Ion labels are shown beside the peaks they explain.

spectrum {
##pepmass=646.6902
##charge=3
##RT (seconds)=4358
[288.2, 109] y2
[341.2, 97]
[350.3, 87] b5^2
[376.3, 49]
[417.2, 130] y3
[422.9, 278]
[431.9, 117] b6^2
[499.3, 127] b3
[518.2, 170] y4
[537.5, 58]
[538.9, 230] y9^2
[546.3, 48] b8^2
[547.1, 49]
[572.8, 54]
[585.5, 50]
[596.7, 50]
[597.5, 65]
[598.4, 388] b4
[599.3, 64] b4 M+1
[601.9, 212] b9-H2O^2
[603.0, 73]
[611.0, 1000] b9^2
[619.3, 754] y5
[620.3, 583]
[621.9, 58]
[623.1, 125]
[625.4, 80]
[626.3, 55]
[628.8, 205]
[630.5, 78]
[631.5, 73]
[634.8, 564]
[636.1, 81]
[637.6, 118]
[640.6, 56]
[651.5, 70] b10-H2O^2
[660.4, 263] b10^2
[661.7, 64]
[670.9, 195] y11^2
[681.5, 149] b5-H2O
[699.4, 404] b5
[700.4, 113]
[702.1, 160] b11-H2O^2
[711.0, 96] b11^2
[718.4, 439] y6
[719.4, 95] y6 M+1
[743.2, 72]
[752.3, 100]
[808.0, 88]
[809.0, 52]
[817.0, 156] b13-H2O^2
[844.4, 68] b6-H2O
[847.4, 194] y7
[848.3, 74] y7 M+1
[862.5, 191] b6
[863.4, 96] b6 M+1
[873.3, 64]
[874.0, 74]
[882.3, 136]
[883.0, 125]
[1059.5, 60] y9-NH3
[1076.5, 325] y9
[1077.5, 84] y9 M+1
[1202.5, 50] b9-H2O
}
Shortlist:
1) [TMT6plex]-VAVVTYNN[Deamidated]EVTTEIR, 0.65
2) [TMT6plex]-VAVVTYN[Deamidated]NEVTTEIR, 0.30
Protein: Collagen alpha-3(VI) chain (COL6A3, P12111)

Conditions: The specimen is from Homo sapiens. Sample details: material: formalin-fixed paraffin-embedded tumour tissue; clinical group: soft tissue sarcoma; mixed: 10 sarcoma patient samples plus pooled reference; fraction: high-pH fraction 04. Enzymatic digestion was performed using trypsin. Mass spectrometer Orbitrap Fusion Lumos, fragmentation CID. Low-resolution MS/MS; allow 0.5 m/z on fragment masses.